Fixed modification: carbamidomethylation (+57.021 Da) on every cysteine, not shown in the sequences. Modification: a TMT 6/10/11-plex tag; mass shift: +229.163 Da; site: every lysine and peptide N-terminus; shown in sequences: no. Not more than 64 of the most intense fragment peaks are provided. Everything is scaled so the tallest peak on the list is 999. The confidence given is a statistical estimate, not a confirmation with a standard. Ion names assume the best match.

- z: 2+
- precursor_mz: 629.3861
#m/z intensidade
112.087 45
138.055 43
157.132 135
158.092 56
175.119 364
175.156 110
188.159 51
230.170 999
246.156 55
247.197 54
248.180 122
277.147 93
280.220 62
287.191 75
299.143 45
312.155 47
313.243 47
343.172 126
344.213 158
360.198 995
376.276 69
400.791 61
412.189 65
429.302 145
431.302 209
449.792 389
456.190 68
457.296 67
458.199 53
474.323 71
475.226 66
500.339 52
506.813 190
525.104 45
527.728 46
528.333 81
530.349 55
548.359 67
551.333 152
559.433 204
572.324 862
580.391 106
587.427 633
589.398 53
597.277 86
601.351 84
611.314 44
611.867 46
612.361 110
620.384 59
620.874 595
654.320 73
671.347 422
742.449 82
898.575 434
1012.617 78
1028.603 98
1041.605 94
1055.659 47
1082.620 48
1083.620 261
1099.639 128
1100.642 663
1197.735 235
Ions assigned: 175.119: y1; 246.156: y2; 360.198: y3; 475.226: y4; 671.347: y6; 587.427: b1; 898.575: b4; 449.792: b4++; 1012.617: b5; 506.813: b5++; 158.092: y1-NH3; 343.172: y3-NH3; 458.199: y4-NH3; 654.320: y6-NH3; 559.433: a1; 620.384: precursor-H2O++; 620.874: precursor-NH3++; 312.155: internal PVD; 112.087: R-NH3 immonium; 230.170: cleaved tag
Top hit: KPVDNAR
Posterior probability: 95%
Other contenders: none
Formula: C49[13C]8H98N14[15N]2O15; Calculated monoisotopic mass: 1256.7607 Da; Precursor error: -2.4 ppm; Bond coverage: 5 of 6; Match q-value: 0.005; Source protein: Filamin-B (Flnb, Q80X90); Protein positions: 193-199; Residues whose order the peaks leave open: P2-V3

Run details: Taxonomy: Mus musculus. Sample details: strain: C57BL/6J; genotype: wild type. Digestion: trypsin. Run on Orbitrap Fusion Lumos.